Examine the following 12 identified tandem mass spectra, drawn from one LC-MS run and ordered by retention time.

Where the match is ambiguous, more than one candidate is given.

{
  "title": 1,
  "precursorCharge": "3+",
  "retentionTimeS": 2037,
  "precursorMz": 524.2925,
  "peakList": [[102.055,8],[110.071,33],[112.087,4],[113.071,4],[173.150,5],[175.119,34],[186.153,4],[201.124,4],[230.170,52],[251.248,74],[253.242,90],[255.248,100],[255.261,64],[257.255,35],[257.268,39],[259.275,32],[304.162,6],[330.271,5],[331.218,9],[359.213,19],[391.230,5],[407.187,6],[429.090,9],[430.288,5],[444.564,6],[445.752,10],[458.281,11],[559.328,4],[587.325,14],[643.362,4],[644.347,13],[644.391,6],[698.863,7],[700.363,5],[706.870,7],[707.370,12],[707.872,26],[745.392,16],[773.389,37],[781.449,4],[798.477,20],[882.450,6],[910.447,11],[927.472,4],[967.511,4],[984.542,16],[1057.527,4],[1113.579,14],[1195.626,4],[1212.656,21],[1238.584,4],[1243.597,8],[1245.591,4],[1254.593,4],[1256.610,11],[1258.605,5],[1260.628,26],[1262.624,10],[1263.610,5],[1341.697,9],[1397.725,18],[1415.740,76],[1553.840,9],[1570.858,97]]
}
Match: [TMT6plex]-EVEGEHK[TMT6plex]ER
Confidence: 0.99
Alternative assignments: none close
Modifications: a TMT 6/10/11-plex tag on the N-terminus and a TMT 6/10/11-plex tag on K7
Residues the ladder does not order: none
Fragment annotation: 102.055 imm E; 110.071 imm H; 112.087 imm R-NH3; 175.119 y1; 230.170 cleaved tag; 304.162 y2; 331.218 y3++; 359.213 b1; 391.230 y4-NH3++; 430.288 a2; 458.281 b2; 559.328 a3; 587.325 b3; 644.347 b4; 644.391 y3-NH3; 745.392 a5; 773.389 b5; 781.449 y4-NH3; 798.477 y4; 882.450 a6; 910.447 b6; 967.511 y6-NH3; 984.542 y6; 1113.579 y7; 1195.626 y8-NH3; 1212.656 y8; 1570.858 precursor

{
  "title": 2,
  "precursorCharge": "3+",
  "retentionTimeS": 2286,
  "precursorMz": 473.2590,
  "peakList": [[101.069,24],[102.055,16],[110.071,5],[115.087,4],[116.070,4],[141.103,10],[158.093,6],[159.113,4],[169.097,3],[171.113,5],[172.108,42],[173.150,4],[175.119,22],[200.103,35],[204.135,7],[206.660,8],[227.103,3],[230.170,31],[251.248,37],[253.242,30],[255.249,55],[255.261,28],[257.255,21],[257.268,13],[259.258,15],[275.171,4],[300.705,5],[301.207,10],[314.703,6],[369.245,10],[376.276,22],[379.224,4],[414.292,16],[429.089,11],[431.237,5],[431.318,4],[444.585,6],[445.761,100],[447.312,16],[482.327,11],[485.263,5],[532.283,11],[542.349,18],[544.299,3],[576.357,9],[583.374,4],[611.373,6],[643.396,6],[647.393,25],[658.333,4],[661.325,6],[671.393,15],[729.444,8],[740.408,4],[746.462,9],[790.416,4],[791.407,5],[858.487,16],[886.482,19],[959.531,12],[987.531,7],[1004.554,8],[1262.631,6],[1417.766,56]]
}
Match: [TMT6plex]-RLEEETQQR
Confidence: 0.90
Alternative assignments: none close
Modifications: a TMT 6/10/11-plex tag on the N-terminus
Species: Cyprinodon variegatus
Residues the ladder does not order: R1-E3
Fragment annotation: 101.069 imm Q; 102.055 imm E; 158.093 y1-NH3; 175.119 y1; 230.170 cleaved tag; 314.703 b3++; 379.224 b4++; 431.237 y3; 482.327 b2-NH3; 485.263 b6-H2O++; 532.283 y4; 611.373 b3-NH3; 661.325 y5; 740.408 b4-NH3; 858.487 a5; 886.482 b5; 959.531 a6; 987.531 b6; 1417.766 precursor

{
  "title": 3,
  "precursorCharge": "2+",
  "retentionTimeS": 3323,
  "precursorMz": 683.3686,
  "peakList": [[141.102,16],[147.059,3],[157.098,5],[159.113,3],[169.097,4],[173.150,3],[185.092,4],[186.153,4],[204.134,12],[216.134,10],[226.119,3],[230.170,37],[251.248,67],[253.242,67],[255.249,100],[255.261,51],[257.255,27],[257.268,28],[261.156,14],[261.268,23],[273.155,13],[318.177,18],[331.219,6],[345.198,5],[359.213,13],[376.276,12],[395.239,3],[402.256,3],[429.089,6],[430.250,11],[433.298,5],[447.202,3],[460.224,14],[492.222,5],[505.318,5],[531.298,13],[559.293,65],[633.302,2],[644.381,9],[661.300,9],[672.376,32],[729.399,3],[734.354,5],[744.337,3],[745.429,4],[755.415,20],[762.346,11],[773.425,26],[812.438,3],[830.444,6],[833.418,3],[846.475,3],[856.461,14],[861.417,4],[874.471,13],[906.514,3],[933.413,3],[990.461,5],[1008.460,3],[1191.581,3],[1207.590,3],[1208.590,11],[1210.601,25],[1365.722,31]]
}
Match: [TMT6plex]-DDSNTVEK[TMT6plex]
Confidence: 0.90
Alternative assignments: none close
Modifications: a TMT 6/10/11-plex tag on the N-terminus and a TMT 6/10/11-plex tag on K8
Species: Cyprinodon variegatus
Residues the ladder does not order: S3-N4
Fragment annotation: 230.170 cleaved tag; 345.198 b1; 376.276 y1; 460.224 b2; 505.318 y2; 633.302 a4; 661.300 b4; 734.354 a5; 744.337 b5-H2O; 762.346 b5; 833.418 a6; 861.417 b6; 906.514 y6; 990.461 b7; 1365.722 precursor

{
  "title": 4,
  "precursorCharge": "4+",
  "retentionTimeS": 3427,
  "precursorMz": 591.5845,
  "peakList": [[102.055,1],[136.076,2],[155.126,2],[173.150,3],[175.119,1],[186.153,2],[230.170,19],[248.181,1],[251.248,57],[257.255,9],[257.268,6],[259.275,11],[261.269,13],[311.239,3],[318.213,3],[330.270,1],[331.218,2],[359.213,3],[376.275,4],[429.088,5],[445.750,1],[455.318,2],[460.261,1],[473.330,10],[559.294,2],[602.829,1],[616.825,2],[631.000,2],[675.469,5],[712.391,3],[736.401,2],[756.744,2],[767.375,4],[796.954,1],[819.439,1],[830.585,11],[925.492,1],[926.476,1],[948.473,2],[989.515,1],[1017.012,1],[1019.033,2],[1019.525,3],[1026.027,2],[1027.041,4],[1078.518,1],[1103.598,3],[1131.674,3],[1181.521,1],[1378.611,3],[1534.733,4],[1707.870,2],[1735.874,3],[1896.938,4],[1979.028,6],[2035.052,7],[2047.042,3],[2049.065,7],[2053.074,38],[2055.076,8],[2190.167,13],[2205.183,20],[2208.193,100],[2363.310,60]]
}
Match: [TMT6plex]-EEEK[TMT6plex]EEGEDK[TMT6plex]PK[TMT6plex]
Confidence: 0.90
Alternative assignments: none close
Modifications: a TMT 6/10/11-plex tag on the N-terminus, a TMT 6/10/11-plex tag on K4, a TMT 6/10/11-plex tag on K10 and a TMT 6/10/11-plex tag on K12
Species: Cyprinodon variegatus
Residues the ladder does not order: E2-E5, G7-D9
Fragment annotation: 102.055 imm E; 230.170 cleaved tag; 331.218 a1; 359.213 b1; 376.275 y1; 455.318 y2-H2O; 460.261 a2; 473.330 y2; 616.825 b6++; 631.000 b10+++; 767.375 b9++; 830.585 y3; 1103.598 b5; 1131.674 y6; 2363.310 precursor

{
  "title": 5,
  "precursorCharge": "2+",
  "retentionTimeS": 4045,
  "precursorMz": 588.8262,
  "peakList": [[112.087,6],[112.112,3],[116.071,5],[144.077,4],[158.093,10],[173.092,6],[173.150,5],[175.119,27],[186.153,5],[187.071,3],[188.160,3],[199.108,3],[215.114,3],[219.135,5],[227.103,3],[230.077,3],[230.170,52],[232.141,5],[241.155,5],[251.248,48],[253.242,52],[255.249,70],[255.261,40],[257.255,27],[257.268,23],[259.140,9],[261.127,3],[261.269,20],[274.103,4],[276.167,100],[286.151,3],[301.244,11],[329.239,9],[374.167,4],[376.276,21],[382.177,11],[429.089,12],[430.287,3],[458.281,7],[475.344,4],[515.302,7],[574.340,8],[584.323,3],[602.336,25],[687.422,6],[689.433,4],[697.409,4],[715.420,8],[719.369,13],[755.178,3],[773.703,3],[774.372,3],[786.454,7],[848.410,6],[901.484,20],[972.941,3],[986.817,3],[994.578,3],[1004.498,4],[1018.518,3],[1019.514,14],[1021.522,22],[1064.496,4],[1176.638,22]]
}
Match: [TMT6plex]-VEGSLADTR
Confidence: 0.99
Alternative assignments: none close
Modifications: a TMT 6/10/11-plex tag on the N-terminus
Residues the ladder does not order: none
Fragment annotation: 112.087 imm R-NH3; 158.093 y1-NH3; 175.119 y1; 230.170 cleaved tag; 259.140 y2-NH3; 274.103 internal EGS; 276.167 y2; 301.244 a1; 329.239 b1; 374.167 y3-NH3; 430.287 a2; 458.281 b2; 515.302 b3; 574.340 a4; 584.323 b4-H2O; 602.336 b4; 687.422 a5; 697.409 b5-H2O; 715.420 b5; 719.369 y7; 786.454 b6; 848.410 y8; 901.484 b7; 1176.638 precursor

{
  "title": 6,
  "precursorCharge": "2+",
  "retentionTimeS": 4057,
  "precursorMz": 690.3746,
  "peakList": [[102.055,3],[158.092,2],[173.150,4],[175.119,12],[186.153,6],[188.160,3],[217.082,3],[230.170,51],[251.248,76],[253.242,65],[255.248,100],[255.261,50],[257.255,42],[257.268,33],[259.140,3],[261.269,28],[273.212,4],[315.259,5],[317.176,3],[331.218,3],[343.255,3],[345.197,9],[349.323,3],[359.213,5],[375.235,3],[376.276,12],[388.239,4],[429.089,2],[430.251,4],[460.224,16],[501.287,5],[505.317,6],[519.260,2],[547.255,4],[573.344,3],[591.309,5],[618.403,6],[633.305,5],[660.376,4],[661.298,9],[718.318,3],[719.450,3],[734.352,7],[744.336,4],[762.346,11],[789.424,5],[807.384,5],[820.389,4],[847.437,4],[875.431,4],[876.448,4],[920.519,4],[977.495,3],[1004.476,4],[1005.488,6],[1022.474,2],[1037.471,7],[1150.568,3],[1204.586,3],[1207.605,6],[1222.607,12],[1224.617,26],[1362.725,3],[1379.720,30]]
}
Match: [TMT6plex]-DDSNTLEK[TMT6plex]
Confidence: 0.90
Alternative assignments: none close
Modifications: a TMT 6/10/11-plex tag on the N-terminus and a TMT 6/10/11-plex tag on K8
Species: Cyprinodon variegatus
Residues the ladder does not order: none
Fragment annotation: 102.055 imm E; 230.170 cleaved tag; 345.197 b1; 376.276 y1; 460.224 b2; 505.317 y2; 519.260 a3; 547.255 b3; 618.403 y3; 633.305 a4; 661.298 b4; 719.450 y4; 734.352 a5; 744.336 b5-H2O; 762.346 b5; 847.437 a6; 875.431 b6; 920.519 y6; 1004.476 b7
Probable second peptide in the scan: [TMT6plex]-ITESESEVTR [z=2] - 175.119 y1; 375.235 y3; 573.344 b3; 591.309 y5; 660.376 b4; 789.424 b5; 807.384 y7; 876.448 b6; 1005.488 b7; 1037.471 y9

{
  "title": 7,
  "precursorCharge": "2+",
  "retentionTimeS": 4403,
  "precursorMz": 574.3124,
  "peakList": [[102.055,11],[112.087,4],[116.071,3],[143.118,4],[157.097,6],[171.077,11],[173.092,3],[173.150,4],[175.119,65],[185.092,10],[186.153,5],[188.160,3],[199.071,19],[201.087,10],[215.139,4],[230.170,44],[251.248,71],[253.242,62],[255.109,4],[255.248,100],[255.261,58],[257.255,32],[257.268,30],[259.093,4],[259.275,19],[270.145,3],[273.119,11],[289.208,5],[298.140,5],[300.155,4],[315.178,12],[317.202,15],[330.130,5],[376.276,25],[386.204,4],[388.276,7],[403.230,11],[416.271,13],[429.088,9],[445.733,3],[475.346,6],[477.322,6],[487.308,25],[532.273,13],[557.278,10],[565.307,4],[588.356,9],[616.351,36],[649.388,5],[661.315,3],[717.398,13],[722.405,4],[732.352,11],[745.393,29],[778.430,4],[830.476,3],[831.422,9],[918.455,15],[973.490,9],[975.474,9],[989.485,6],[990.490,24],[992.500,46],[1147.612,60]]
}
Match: [TMT6plex]-SVAEELDR
Confidence: 0.99
Alternative assignments: none close
Modifications: a TMT 6/10/11-plex tag on the N-terminus
Species: Cyprinodon variegatus
Residues the ladder does not order: L6-D7
Fragment annotation: 102.055 imm E; 112.087 imm R-NH3; 175.119 y1; 230.170 cleaved tag; 273.119 y2-NH3; 289.208 a1; 300.155 internal VAE; 317.202 b1; 330.130 internal AEE; 386.204 y3-NH3; 388.276 a2; 403.230 y3; 416.271 b2; 487.308 b3; 532.273 y4; 565.307 precursor-H2O++; 588.356 a4; 616.351 b4; 661.315 y5; 717.398 a5; 732.352 y6; 745.393 b5; 831.422 y7; 1147.612 precursor

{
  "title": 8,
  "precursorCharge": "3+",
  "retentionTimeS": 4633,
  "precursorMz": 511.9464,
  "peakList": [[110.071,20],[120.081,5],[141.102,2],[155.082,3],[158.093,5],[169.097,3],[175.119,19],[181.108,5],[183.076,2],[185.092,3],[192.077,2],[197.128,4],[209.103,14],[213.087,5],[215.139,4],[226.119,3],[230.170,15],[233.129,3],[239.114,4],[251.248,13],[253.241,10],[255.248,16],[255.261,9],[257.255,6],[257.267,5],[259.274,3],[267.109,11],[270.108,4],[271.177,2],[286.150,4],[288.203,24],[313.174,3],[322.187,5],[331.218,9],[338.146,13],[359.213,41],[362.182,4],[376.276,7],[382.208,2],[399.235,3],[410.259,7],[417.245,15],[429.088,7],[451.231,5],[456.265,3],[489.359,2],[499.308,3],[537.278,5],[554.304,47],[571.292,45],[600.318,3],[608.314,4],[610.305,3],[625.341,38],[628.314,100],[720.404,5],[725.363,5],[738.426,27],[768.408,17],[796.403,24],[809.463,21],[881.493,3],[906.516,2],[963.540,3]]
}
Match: [TMT6plex]-EPDGPALAHELR
Confidence: 0.99
Alternative assignments: none close
Modifications: a TMT 6/10/11-plex tag on the N-terminus
Species: Cyprinodon variegatus
Residues the ladder does not order: none
Fragment annotation: 110.071 imm H; 141.102 internal PA-CO; 155.082 internal GP; 158.093 y1-NH3; 169.097 internal PA; 175.119 y1; 181.108 internal AH-CO; 185.092 internal PD-CO; 209.103 internal AH; 213.087 internal PD; 226.119 internal GPA; 230.170 cleaved tag; 239.114 internal HE-CO; 267.109 internal HE; 270.108 internal PDG; 271.177 y2-NH3; 288.203 y2; 313.174 y5++; 322.187 internal LAH; 331.218 a1; 338.146 internal AHE; 359.213 b1; 399.235 y3-H2O; 417.245 y3; 451.231 internal LAHE; 456.265 b2; 537.278 y4-NH3; 554.304 y4; 571.292 b3; 600.318 a4; 608.314 y5-NH3; 610.305 b4-H2O; 625.341 y5; 628.314 b4; 725.363 b5; 738.426 y6; 768.408 a6; 796.403 b6; 809.463 y7; 906.516 y8; 963.540 y9

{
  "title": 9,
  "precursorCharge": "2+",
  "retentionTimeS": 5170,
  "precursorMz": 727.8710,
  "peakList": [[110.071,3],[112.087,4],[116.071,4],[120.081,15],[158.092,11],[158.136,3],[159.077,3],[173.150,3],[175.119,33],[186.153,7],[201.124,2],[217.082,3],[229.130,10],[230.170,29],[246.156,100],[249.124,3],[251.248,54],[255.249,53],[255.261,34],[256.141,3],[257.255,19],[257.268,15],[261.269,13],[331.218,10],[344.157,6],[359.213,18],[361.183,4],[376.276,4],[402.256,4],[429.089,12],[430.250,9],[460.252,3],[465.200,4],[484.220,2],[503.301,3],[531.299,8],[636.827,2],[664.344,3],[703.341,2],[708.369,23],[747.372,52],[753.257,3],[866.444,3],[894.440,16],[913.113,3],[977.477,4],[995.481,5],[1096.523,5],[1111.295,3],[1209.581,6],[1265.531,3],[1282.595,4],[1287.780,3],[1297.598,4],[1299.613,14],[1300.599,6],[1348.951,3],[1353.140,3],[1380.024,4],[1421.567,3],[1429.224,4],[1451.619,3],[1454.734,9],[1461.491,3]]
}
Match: [TMT6plex]-EATTDFTVDAR
Confidence: 0.99
Alternative assignments: none close
Modifications: a TMT 6/10/11-plex tag on the N-terminus
Species: Cyprinodon variegatus
Residues the ladder does not order: T4-D5
Fragment annotation: 112.087 imm R-NH3; 120.081 imm F; 158.092 y1-NH3; 175.119 y1; 201.124 internal TV; 217.082 internal TD; 229.130 y2-NH3; 230.170 cleaved tag; 246.156 y2; 249.124 internal FT; 331.218 a1; 344.157 y3-NH3; 359.213 b1; 361.183 y3; 402.256 a2; 430.250 b2; 460.252 y4; 465.200 internal TTDF; 503.301 a3; 531.299 b3; 708.369 y6; 747.372 b5; 866.444 a6; 894.440 b6; 977.477 b7-H2O; 995.481 b7; 1096.523 y10; 1209.581 b9; 1454.734 precursor

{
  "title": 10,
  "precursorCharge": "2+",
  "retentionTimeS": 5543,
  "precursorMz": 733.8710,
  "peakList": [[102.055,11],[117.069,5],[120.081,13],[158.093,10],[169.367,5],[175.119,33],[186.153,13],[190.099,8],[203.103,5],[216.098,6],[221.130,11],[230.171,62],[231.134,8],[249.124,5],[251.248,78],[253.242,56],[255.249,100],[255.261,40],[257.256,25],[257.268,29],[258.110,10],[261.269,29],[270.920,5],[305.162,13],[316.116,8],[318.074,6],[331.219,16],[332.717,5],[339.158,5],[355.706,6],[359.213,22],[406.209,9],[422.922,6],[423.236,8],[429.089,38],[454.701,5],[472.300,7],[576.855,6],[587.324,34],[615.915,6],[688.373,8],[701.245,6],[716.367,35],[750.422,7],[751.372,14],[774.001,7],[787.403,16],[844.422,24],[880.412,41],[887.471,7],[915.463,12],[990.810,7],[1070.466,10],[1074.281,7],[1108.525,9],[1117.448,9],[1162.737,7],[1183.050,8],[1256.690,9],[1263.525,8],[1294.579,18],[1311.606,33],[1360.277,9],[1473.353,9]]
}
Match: [TMT6plex]-ELDEAGAETFR
Confidence: 0.99
Alternative assignments: none close
Modifications: a TMT 6/10/11-plex tag on the N-terminus
Species: Cyprinodon variegatus
Residues the ladder does not order: T9-F10
Fragment annotation: 102.055 imm E; 120.081 imm F; 158.093 y1-NH3; 175.119 y1; 230.171 cleaved tag; 258.110 internal EAG; 305.162 y2-NH3; 316.116 internal DEA; 331.219 a1; 359.213 b1; 406.209 y3-NH3; 423.236 y3; 472.300 b2; 587.324 b3; 688.373 a4; 716.367 b4; 751.372 y7; 787.403 b5; 844.422 b6; 880.412 y8; 887.471 a7; 915.463 b7; 1108.525 y10

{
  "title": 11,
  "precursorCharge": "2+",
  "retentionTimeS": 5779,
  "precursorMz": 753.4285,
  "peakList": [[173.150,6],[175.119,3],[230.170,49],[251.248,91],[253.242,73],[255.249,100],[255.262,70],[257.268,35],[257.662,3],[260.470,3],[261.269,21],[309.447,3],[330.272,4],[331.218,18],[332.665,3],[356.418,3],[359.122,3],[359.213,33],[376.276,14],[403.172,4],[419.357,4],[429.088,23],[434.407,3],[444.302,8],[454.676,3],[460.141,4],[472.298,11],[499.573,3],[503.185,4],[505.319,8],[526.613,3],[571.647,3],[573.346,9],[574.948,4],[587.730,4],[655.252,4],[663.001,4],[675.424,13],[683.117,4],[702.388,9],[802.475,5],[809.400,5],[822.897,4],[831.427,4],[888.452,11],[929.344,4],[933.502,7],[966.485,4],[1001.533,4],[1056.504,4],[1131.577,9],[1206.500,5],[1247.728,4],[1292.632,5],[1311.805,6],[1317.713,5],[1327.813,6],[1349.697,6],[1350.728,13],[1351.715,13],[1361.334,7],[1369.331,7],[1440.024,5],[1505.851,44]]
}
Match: [TMT6plex]-ELTEEGLEK[TMT6plex]
Confidence: 0.99
Alternative assignments: none close
Modifications: a TMT 6/10/11-plex tag on the N-terminus and a TMT 6/10/11-plex tag on K9
Species: Cyprinodon variegatus
Residues the ladder does not order: none
Fragment annotation: 230.170 cleaved tag; 331.218 a1; 359.213 b1; 376.276 y1; 444.302 a2; 472.298 b2; 505.319 y2; 573.346 b3; 675.424 y4; 702.388 b4; 831.427 b5; 888.452 b6; 933.502 y6; 1001.533 b7; 1505.851 precursor

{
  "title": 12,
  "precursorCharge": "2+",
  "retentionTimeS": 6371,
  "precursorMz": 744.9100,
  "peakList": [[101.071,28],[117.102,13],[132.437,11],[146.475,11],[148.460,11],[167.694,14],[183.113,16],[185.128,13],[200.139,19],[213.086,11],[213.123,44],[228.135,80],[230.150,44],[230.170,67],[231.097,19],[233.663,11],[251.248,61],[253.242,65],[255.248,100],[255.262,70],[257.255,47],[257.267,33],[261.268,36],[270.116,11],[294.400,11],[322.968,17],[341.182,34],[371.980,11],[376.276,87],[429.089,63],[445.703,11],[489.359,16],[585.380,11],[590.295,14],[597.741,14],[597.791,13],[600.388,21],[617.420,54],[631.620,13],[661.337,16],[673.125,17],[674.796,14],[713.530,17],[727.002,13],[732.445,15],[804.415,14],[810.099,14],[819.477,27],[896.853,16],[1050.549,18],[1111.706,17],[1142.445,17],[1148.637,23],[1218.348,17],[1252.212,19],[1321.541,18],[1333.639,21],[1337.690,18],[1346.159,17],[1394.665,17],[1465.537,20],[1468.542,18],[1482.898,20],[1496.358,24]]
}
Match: [Acetyl]-AVQVTESDQIK[TMT6plex]
Confidence: 0.99
Alternative assignments: none close
Modifications: acetylation on the N-terminus and a TMT 6/10/11-plex tag on K11
Species: Cyprinodon variegatus
Residues the ladder does not order: A1-V2, V4-E6
Fragment annotation: 101.071 imm Q; 185.128 a2; 213.123 b2; 230.170 cleaved tag; 341.182 b3; 376.276 y1; 489.359 y2; 600.388 y3-NH3; 617.420 y3; 732.445 y4; 819.477 y5; 1148.637 y8

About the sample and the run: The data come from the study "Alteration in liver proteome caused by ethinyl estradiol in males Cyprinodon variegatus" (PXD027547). Sampled organism(s): Cyprinodon variegatus. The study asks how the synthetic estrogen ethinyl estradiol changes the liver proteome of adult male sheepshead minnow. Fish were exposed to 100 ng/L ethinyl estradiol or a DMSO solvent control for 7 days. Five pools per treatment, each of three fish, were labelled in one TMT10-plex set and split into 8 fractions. Conditions of this sample: run type: fraction series; material: liver; sex: male; TMT mix: 5 ethinyl estradiol 100 ng/L pools and 5 solvent control (DMSO) pools; time: 7 days exposure. Proteins were digested with trypsin. Instrument used: LTQ Orbitrap Elite.